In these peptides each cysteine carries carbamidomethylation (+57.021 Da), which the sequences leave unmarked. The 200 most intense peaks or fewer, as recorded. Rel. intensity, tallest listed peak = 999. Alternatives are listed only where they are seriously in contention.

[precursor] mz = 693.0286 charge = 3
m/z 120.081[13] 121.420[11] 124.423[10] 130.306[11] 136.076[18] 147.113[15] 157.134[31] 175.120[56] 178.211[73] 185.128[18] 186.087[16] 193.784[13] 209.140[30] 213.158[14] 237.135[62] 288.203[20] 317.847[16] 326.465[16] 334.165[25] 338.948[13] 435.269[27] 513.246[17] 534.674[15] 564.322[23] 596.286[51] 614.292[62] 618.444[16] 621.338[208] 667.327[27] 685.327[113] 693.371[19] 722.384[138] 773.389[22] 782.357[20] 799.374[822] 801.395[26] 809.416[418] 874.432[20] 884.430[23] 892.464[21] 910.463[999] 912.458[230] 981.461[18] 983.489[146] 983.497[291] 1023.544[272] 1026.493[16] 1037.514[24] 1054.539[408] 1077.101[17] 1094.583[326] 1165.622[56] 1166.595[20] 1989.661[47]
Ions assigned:
y8: 910.463
b7: 799.374
y7: 809.416
b10: 1054.539
y10: 1094.583
b9: 983.497
y9: 1023.544
b8: 912.458
y5: 621.338
y6: 722.384
b6: 685.327
b5: 614.292
b2: 237.135
y11: 1165.622
y1: 175.120
b5-H2O: 596.286
internal-LA-CO: 157.134
a2: 209.140
y3: 435.269
b6-H2O: 667.327
b6-H2O++: 334.165
b10-NH3: 1037.514
y2: 288.203
internal-LA: 185.128
b4: 513.246
internal-AN: 186.087
imm. F: 120.081
Suggested sequence: HVFETANLAAITSTGEFLR
P(correct): 0.99
Also possible: none close
Modified residues: none | Molecular formula: C93H145N25O29 | Calculated monoisotopic mass: 2076.0640 Da | Precursor error: -0.0 ppm | Matched intensity: 87% | Cleavages seen: 15 of 18 | Protein: AP-3 complex subunit beta (LOC113493788, A0A7E5VH10) | Protein's organism: Trichoplusia ni | Order not shown by the fragments: H1-V2, F3-E4, G15-E16

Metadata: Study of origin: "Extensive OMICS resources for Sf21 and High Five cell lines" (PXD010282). Species in the dataset: Spodoptera frugiperda and Trichoplusia ni. Experimental condition: strain: High Five; material: cells; extract: tryptic peptides, high pH reversed-phase prefractionated; method: MaxQuant Andromeda peak list, HCD FTMS. Proteins were cut into peptides with trypsin. Processing: isotope clusters collapsed and converted to charge 1; other peaks left as measured.